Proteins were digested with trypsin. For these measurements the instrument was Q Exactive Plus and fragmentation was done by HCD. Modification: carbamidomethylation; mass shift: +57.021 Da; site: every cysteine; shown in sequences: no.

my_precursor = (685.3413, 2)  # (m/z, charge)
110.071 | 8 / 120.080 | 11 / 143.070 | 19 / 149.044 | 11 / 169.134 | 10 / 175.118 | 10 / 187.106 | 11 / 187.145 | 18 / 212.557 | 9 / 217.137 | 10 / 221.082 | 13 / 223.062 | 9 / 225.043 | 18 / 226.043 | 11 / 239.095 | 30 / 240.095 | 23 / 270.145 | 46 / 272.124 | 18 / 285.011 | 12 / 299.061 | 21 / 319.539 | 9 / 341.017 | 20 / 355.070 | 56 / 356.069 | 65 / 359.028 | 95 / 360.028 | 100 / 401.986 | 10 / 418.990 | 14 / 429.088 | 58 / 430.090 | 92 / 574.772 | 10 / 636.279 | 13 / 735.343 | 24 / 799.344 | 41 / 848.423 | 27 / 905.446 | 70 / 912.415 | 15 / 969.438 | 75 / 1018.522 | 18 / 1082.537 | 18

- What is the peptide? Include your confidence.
  1) VSTLGLYM[+15.9949]EANR, 0.99

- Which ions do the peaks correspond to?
  175.118: y1, 636.279: y5, 799.344: y6, 912.415: y7, 969.438: y8, 1082.537: y9, 187.106: b2, 848.423: y7-CH4SO, 905.446: y8-CH4SO, 1018.522: y9-CH4SO, 270.145: b3-H2O